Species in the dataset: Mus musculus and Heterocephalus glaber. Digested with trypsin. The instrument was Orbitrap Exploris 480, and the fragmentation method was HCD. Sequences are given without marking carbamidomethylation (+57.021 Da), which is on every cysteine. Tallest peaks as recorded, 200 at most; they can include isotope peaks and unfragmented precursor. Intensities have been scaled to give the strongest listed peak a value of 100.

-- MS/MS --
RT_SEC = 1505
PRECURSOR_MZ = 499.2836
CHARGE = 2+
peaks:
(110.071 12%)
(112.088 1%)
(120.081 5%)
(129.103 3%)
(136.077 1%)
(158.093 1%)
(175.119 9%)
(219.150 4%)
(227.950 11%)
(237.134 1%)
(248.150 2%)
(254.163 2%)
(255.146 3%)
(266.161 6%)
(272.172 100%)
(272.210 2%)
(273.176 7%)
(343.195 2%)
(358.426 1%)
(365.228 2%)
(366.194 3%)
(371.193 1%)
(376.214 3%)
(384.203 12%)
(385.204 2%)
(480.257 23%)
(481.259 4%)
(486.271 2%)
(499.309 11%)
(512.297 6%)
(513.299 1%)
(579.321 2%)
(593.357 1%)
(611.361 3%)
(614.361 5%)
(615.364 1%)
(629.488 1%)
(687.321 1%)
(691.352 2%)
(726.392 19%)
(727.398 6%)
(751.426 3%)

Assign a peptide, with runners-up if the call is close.
1) FVHKVDPR, 99%

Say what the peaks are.
110.07  Imm-H
112.09  Imm-R-NH3
120.08  Imm-F
158.09  y_1-NH3
175.12  y_1
219.15  a_2
237.13  int. VH
254.16  y_2-H2O
255.15  y_2-NH3
266.16  int. HK
272.17  y_2
273.18  y_2 iso1
343.20  int. KVD
365.23  int. VHK
366.19  b_3-H2O
376.21  y_6^2
384.20  b_3
385.20  b_3 iso1
480.26  int. HKVD
481.26  int. HKVD iso1
486.27  y_4
512.30  b_4
513.30  b_4 iso1
593.36  b_5-H2O
611.36  b_5
614.36  y_5
615.36  y_5 iso1
726.39  b_6
727.40  b_6 iso1
751.43  y_6

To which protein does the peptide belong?
Protein NipSnap homolog 1 (Nipsnap1, O55125, Mus musculus), residues 48 to 55 (not unique: other genes encoding it, 2).

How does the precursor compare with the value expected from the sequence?
Theoretical m/z = 499.2825, thus error = +2.2 ppm.

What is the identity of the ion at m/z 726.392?
What appears at m/z 726.392 is b_6, namely the first 6 residues (FVHKVD), charge 1+.

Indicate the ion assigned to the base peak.
Ion y_2 is the peak at m/z 272.172: the last 2 residues (PR), charge 1+.